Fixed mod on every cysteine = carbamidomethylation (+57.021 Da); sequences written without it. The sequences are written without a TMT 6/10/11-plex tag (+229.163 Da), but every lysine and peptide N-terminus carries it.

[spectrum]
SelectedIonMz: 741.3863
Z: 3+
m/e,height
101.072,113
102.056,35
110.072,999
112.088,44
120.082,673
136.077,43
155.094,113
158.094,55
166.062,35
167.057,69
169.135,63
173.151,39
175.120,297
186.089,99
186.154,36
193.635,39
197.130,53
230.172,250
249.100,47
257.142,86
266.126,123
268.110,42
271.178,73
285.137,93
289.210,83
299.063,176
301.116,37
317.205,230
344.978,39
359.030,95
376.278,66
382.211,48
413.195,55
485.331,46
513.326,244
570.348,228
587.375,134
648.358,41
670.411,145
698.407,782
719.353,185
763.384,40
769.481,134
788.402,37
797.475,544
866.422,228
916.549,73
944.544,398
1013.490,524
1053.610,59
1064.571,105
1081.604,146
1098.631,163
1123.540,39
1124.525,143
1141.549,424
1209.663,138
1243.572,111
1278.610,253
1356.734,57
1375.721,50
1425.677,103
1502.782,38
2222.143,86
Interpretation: SPVGQVFHQFFGENMLR, 99%
Formula: C99[13C]4H153N26[15N]O26S
Theoretical neutral mass: 2221.1305 Da
Explained intensity: 86%
From protein: Arginine/lysine/ornithine decarboxylase (ldcC, Q0K7L5)
Protein positions: 183-199
Taxon: Cupriavidus necator
Observed mass: 2221.137 Da
Stretches of unproven order: P2-V3, G12-L16
Peak assignments: Imm-H (110.072) | b5 (698.407) | Imm-F (120.082) | b6 (797.475) | y8 (1013.490) | y9 (1141.549) | b7 (944.544) | y1 (175.120) | y10 (1278.610) | tag ion (230.172) | b3 (513.326) | b1 (317.205) | y7 (866.422) | b4 (570.348) | y6 (719.353) | b8 (1081.604) | a5 (670.411) | y9-NH3 (1124.525) | b9 (1209.663) | a6 (769.481) | int HQ (266.126) | Imm-Q (101.072) | b8-NH3 (1064.571) | y11 (1425.677) | int GQ (186.089) | int FH (285.137) | int FH-CO (257.142) | parent (2222.143) | a1 (289.210) | a7 (916.549) | y2-NH3 (271.178) | int PV-CO (169.135) | a8 (1053.610) | b10 (1356.734) | int FHQ (413.195) | y1-NH3 (158.094) | int PV (197.130) | int PVGQ (382.211) | a3 (485.331) | Imm-R-NH3 (112.088) | y9-H2O (1123.540) | int GEN (301.116) | Imm-E (102.056)

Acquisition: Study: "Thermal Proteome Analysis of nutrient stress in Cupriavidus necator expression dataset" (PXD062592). The sample was obtained from Cupriavidus necator H16. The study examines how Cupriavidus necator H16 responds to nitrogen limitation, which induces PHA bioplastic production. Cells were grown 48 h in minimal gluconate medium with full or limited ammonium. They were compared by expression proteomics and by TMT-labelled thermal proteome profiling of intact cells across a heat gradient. Experimental condition: strain: H16; material: cells. Protein digestion was performed with trypsin. The spectra were recorded on Q Exactive. Peaks come from MaxQuant's processed lists, in which most multiply charged fragments are given as 1+.